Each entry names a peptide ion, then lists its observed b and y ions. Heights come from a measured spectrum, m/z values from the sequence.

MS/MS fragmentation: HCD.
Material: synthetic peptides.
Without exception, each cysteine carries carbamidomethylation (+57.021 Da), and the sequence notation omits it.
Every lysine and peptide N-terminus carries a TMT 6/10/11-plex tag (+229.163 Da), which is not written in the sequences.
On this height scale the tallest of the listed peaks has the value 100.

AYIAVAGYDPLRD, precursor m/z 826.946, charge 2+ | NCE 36
290.146 -- 2 = y2
301.207 -- 19 = b1
464.271 -- 23 = b2
500.283 -- 100 = y4
577.355 -- 19 = b3
648.392 -- 23 = b4
747.460 -- 18 = b5
760.427 -- 5 = b12++
818.497 -- 12 = b6
835.394 -- 3 = y7
875.519 -- 6 = b7
906.432 -- 4 = y8
1005.500 -- 3 = y9
1038.582 -- 2 = b8
1076.537 -- 6 = y10
1153.609 -- 21 = b9
1189.621 -- 3 = y11
1352.684 -- 4 = y12

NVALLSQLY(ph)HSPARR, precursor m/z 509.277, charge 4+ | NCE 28
175.119 -- 5 = y1
250.159 -- 1 = y4++
293.675 -- 1 = y5++
344.213 -- 8 = b1
360.510 -- 2 = y8+++
362.204 -- 6 = y6++
403.196 -- 3 = y9+++
432.207 -- 22 = y10+++
443.282 -- 37 = b2
469.901 -- 16 = y11+++
483.719 -- 17 = y7++
499.310 -- 6 = y4
507.596 -- 6 = y12+++
514.319 -- 70 = b3
540.261 -- 29 = y8++
586.342 -- 3 = y5
604.290 -- 8 = y9++
627.403 -- 80 = b4
647.806 -- 100 = y10++
704.348 -- 35 = y11++
723.401 -- 2 = y6
740.487 -- 10 = b5
760.890 -- 15 = y12++
827.519 -- 2 = b6

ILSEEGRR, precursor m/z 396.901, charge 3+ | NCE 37
166.114 -- 3 = y2++
175.119 -- 100 = y1
194.624 -- 79 = y3++
259.146 -- 40 = y4++
343.254 -- 91 = b1
367.183 -- 9 = y6++
388.242 -- 8 = y3
423.725 -- 38 = y7++
456.338 -- 49 = b2
507.793 -- 7 = b7++
517.284 -- 33 = y4
543.370 -- 40 = b3
646.327 -- 3 = y5
733.359 -- 12 = y6
801.456 -- 8 = b5
846.443 -- 10 = y7

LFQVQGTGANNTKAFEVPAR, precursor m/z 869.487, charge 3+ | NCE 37
175.119 -- 62 = y1
343.209 -- 76 = y3
343.254 -- 96 = b1
442.277 -- 90 = y4
490.323 -- 62 = b2
571.320 -- 15 = y5
573.845 -- 8 = y8++
618.381 -- 100 = b3
624.369 -- 17 = y9++
681.391 -- 14 = y10++
717.450 -- 55 = b4
718.388 -- 20 = y6
738.412 -- 13 = y11++
773.931 -- 5 = y12++
789.425 -- 27 = y7
802.441 -- 20 = y13++
845.508 -- 37 = b5
852.965 -- 8 = y14++
881.476 -- 36 = y15++
902.530 -- 17 = b6
909.517 -- 15 = b13++
945.036 -- 11 = b14++
945.505 -- 33 = y16++
995.039 -- 27 = y17++
1003.577 -- 10 = b7
1018.570 -- 7 = b15++
1059.069 -- 11 = y18++
1060.599 -- 9 = b8
1083.091 -- 33 = b16++
1131.636 -- 6 = b9
1132.603 -- 41 = y19++
1146.683 -- 7 = y8
1216.671 -- 13 = b19++
1361.774 -- 5 = y10
1475.817 -- 4 = y11
1546.854 -- 5 = y12
1603.875 -- 4 = y13

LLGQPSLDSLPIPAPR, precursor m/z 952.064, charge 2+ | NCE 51
175.119 -- 29 = y1
272.172 -- 24 = y2
343.209 -- 4 = y3
343.254 -- 100 = b1
440.262 -- 32 = y4
456.338 -- 37 = b2
513.360 -- 36 = b3
553.346 -- 3 = y5
641.418 -- 41 = b4
650.398 -- 9 = y6
763.482 -- 3 = y7
825.503 -- 5 = b6
850.515 -- 14 = y8
965.541 -- 1 = y9
1053.614 -- 5 = b8

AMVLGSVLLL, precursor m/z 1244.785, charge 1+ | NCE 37
245.186 -- 1 = y2
301.207 -- 53 = b1
432.248 -- 100 = b2
531.316 -- 81 = b3
644.400 -- 37 = b4
701.422 -- 39 = b5
788.454 -- 51 = b6
887.522 -- 18 = b7
1000.606 -- 10 = b8
1113.690 -- 2 = b9

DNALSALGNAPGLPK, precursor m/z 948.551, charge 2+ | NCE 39
345.197 -- 13 = b1
376.276 -- 11 = y1
459.240 -- 16 = b2
473.328 -- 100 = y2
530.277 -- 26 = b3
586.413 -- 4 = y3
643.361 -- 18 = b4
730.393 -- 18 = b5
740.487 -- 25 = y5
801.430 -- 16 = b6
811.524 -- 4 = y6
914.514 -- 9 = b7
925.567 -- 1 = y7
971.536 -- 5 = b8
982.588 -- 3 = y8
1085.579 -- 8 = b9
1095.672 -- 1 = y9
1156.616 -- 5 = b10
1310.690 -- 1 = b12

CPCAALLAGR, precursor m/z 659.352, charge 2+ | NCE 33
175.119 -- 30 = y1
232.140 -- 5 = y2
303.178 -- 5 = y3
390.201 -- 100 = b1
416.262 -- 5 = y4
464.755 -- 7 = y9++
487.254 -- 1 = b2
600.383 -- 6 = y6
647.284 -- 5 = b3
671.420 -- 7 = y7
718.321 -- 9 = b4
789.359 -- 30 = b5
831.451 -- 6 = y8
902.443 -- 28 = b6
928.503 -- 91 = y9
1015.527 -- 10 = b7
1086.564 -- 5 = b8
1143.585 -- 6 = b9